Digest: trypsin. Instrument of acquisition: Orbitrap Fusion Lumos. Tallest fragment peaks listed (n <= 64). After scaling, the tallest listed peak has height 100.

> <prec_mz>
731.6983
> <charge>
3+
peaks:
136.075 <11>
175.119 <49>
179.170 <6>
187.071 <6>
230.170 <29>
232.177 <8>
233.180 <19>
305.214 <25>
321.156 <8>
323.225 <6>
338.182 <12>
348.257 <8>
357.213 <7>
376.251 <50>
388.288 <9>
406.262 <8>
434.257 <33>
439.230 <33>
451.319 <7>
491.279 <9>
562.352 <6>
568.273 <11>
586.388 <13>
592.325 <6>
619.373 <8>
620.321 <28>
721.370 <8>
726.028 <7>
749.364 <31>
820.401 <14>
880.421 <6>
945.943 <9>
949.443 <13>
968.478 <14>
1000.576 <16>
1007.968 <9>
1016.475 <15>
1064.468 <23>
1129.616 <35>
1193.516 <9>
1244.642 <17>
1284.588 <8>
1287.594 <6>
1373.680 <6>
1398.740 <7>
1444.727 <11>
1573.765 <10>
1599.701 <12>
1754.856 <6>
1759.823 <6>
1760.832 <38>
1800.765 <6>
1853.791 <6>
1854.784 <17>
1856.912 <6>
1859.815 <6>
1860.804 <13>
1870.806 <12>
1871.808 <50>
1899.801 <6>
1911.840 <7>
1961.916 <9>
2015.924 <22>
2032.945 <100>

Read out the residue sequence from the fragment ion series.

The precursor's neutral mass is 2192.073 Da, given m/z 731.6983 and charge 3+.

y series, reading in from the C-terminus, initial value water plus a proton (19.018):
y1 175.119: +156.101 = R
y2 338.182: +163.063 = Y
y3 439.230: +101.048 = T
y4 568.273: +129.043 = E
y5 1000.576: +432.303 = K(+304.21)
y6 1129.616: +129.040 = E
y7 1244.642: +115.026 = D
y8 1373.680: +129.038 = E
y9 1444.727: +71.047 = A
y10 1573.765: +129.038 = E
y12 1759.823: +186.058 = possibly A + D, or E + G
The whole peptide (MH+) lies 433.26 above the last y ion, matching E with the terminal +304.21

For the b series, read from the N-terminus and start from a proton (1.007):
b1 434.257: +433.250 = E with the terminal +304.21
b2 491.279: +57.022 = G
b3 620.321: +129.042 = E
b4 749.364: +129.043 = E
b5 820.401: +71.037 = A
b6 949.443: +129.042 = E
b7 1064.468: +115.025 = D
b8 1193.516: +129.048 = E
b10 1754.856: +561.340 = possibly E + K(+304.21)
What remains between the final b ion and the whole peptide (MH+, less water)? 420.21 = a stretch of undetermined residues

Match = (+304.21)-EGEEAEDEK(+304.21)ETYR, mass (calc.) = 2192.073 Da.

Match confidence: confident
Explained peaks:
136.075  immonium Y
175.119  y1
187.071  internal GE
305.214  whole tag
321.156  y2-17
338.182  y2
406.262  a1
434.257  b1
439.230  y3
491.279  b2
562.352  internal EK(+304.21)
568.273  y4
592.325  a3
620.321  b3
721.370  a4
726.028  parent-17^3
749.364  b4
820.401  b5
880.421  y12^2
949.443  b6
1000.576  y5
1064.468  b7
1129.616  y6
1193.516  b8
1244.642  y7
1373.680  y8
1444.727  y9
1573.765  y10
1754.856  b10
1759.823  y12